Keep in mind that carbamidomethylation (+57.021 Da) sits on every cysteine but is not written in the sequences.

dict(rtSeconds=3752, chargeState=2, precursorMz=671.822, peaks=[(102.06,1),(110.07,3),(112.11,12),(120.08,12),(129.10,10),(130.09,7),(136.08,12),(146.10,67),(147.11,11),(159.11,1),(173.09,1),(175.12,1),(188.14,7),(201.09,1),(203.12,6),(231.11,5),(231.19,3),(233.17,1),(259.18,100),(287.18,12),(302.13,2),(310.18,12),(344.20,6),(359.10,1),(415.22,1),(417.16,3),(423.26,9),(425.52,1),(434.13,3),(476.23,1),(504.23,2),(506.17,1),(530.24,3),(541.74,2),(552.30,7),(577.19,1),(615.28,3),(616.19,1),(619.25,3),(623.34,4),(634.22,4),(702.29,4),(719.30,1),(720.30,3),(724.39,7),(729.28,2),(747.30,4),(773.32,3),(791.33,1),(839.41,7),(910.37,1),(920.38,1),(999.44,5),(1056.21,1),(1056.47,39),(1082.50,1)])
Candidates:
#1 [+26.0157]-LFGCDTAELYK (moderate, 75%)
Interpreted peaks:
259.18: a2
1056.47: y9
287.18: b2
112.11: a1
310.18: y2
136.08: immonium Y
120.08: immonium F
147.11: y1
129.10: y1-H2O
423.26: y3
839.41: y7
724.39: y6
130.09: y1-NH3
552.30: y4
344.20: b3
999.44: y8
702.29: b6-H2O
623.34: y5
434.13: int GCDT
619.25: b5
417.16: int DTAE
773.32: b7-H2O
720.30: b6
504.23: b4
302.13: int TAE
201.09: int AE
791.33: b7
476.23: a4
920.38: b8
173.09: int TA
415.22: int TAEL
102.06: immonium E

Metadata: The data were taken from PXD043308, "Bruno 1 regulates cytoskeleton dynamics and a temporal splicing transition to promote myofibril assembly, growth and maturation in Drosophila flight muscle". Sampled organism(s): Drosophila melanogaster. Recorded for this sample: material: flight muscle. The enzyme used for digestion was trypsin. Spectra were recorded on Q Exactive HF using HCD fragmentation.